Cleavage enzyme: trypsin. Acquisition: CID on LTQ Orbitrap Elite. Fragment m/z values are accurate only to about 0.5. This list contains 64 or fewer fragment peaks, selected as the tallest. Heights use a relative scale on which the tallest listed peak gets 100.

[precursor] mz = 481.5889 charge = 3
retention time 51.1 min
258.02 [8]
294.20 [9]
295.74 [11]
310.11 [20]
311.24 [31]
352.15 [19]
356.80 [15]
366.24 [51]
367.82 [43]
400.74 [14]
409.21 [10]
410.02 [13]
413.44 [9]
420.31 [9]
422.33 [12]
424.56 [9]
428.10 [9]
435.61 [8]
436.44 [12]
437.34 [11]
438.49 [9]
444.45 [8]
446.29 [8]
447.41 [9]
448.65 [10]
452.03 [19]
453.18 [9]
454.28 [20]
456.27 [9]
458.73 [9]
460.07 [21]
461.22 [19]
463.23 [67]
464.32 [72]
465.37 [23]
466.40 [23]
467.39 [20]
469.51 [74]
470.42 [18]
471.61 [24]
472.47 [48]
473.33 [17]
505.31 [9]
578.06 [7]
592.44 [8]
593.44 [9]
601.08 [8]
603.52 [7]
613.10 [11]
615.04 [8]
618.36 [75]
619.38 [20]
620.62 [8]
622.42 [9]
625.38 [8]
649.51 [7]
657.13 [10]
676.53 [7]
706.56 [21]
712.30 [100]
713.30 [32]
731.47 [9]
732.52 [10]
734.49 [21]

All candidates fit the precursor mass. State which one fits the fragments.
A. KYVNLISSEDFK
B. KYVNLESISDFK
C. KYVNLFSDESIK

Option A: KYVNLISSEDFK.

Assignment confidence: 99%
Fragment assignments: [(294.20, "y2 +FK"), (409.21, "y3 +D"), (625.38, "y5 +SE"), (712.30, "y6 +S"), (356.80, "y6²⁺"), (413.44, "y7²⁺ +I"), (469.51, "y8²⁺ +L"), (505.31, "b4"), (618.36, "b5 +L"), (731.47, "b6 +I"), (366.24, "b6²⁺"), (410.02, "b7²⁺ +S"), (444.45, "b8-H2O²⁺"), (619.38, "b5+i"), (713.30, "y6+i")]